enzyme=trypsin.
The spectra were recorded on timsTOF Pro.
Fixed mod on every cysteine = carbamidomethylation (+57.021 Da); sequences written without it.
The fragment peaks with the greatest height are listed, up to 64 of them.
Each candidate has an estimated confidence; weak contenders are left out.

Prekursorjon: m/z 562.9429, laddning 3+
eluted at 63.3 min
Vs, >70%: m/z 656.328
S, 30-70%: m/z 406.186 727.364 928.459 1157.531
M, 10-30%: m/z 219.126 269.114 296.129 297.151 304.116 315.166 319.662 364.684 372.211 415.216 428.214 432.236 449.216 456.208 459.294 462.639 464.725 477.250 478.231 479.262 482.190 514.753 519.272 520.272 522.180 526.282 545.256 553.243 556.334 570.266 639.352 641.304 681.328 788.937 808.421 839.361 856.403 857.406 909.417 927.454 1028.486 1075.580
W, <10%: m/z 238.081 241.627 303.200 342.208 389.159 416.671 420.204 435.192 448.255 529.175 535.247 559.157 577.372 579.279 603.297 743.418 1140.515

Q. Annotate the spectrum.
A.
  406.186 y3 +ACR
  519.272 y4 +L
  656.328 y5 +H
  727.364 y6 +A
  856.403 y7 +E
  927.454 y8 +A
  1028.486 y9 +T
  514.753 y9(2+)
  1157.531 y10 +E
  579.279 y10(2+)
  304.116 b3 +STD
  389.159 y3-NH3
  1140.515 y10-NH3
  570.266 y10-H2O(2+)
  641.304 b6-H2O
  415.216 internal-IETA
  857.406 y7+i

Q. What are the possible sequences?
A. STDLIETAEAHLACR
Conf.: firm, 99%

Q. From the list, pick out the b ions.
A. b3.